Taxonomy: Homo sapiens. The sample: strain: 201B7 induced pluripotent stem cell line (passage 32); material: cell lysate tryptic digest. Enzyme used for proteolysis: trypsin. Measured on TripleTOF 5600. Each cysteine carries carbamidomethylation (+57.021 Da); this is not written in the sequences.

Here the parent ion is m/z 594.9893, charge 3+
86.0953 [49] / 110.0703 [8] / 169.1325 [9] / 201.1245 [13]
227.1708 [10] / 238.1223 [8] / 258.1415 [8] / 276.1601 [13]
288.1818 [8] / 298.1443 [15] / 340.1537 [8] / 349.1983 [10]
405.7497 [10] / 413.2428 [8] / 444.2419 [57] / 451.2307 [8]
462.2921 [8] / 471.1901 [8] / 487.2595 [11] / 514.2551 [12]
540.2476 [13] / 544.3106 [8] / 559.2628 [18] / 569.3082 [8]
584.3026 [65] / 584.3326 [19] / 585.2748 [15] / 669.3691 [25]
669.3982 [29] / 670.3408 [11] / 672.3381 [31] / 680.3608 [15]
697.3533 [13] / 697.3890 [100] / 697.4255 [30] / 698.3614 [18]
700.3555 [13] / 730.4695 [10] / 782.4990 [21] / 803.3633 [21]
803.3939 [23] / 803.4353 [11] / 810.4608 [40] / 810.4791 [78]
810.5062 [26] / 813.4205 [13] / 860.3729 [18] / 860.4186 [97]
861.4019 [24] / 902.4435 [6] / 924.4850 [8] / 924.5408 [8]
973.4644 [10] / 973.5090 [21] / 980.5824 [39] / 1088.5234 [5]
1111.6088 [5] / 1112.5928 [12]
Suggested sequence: NRELAILLGMLDPAEK, near certain
Modifications: none
Elemental formula: C78H135N21O24S
Calculated monoisotopic mass: 1781.9710 Da
Precursor mass error: -13.9 ppm
Intensity explained: 49%
Cleavages seen: 8 of 15
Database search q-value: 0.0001
Protein: Peroxiredoxin-6 (PRDX6, P30041)
Protein positions: 107-122
Stretches of unproven order: N1-I6, P13-A14, E15-K16
Fragment ions: 697.3890 [b(6)], 860.4186 [y(8)], 810.4791 [b(7)], 444.2419 [y(4)], 86.0953 [imm L/I], 980.5824 [b(9)], 669.3982 [a(6)], 803.3939 [y(7)], 973.5090 [y(9)], 559.2628 [y(5)], 680.3608 [b(6)-NH3], 276.1601 [y(2)], 487.2595 [y(9)^2], 405.7497 [b(7)^2], 349.1983 [b(6)^2], 258.1415 [y(2)-H2O], 462.2921 [b(8)^2], 1111.6088 [b(10)]